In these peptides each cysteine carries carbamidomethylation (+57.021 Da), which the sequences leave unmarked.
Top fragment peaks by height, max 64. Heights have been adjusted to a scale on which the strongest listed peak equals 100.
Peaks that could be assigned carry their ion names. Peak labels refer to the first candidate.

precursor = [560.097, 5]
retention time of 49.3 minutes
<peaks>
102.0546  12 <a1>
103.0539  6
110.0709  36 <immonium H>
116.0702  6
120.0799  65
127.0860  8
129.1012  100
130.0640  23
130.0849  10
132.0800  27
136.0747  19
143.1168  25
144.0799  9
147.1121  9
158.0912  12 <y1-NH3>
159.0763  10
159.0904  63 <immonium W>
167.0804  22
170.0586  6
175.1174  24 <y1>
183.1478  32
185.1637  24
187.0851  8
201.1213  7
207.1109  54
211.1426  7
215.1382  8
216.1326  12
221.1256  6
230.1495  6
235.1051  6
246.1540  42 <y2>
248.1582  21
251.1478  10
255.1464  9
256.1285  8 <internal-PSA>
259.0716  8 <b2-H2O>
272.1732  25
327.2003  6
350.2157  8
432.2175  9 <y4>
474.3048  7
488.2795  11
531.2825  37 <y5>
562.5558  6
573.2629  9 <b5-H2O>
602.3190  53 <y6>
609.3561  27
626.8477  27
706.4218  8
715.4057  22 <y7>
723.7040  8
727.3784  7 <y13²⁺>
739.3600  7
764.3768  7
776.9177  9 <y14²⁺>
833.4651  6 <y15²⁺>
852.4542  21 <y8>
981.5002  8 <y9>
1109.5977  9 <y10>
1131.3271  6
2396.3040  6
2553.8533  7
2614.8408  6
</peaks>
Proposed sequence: EM[Oxidation]SKVPSAVWIVDTKKEHIAVGEAR
Confidence: 99%
Not ruled out: none
Modifications: oxidation on M2 | Calculated monoisotopic mass: 2795.4640 Da | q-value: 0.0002 | Protein match: Small ribosomal subunit protein uS2 (rpsB, O31212) | Residues: 154-178 | Species: Streptomyces coelicolor | Order not shown by the fragments: E1-W10, D13-K15, G22-E23

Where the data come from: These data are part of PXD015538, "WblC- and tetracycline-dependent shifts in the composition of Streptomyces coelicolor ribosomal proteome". Species sampled: Streptomyces coelicolor A3(2). Sample conditions: strain: A3(2); material: 70S ribosome fraction; genotype: wild type; treatment: untreated. The peptides result from digestion with trypsin. Data were collected with HCD fragmentation on Q Exactive.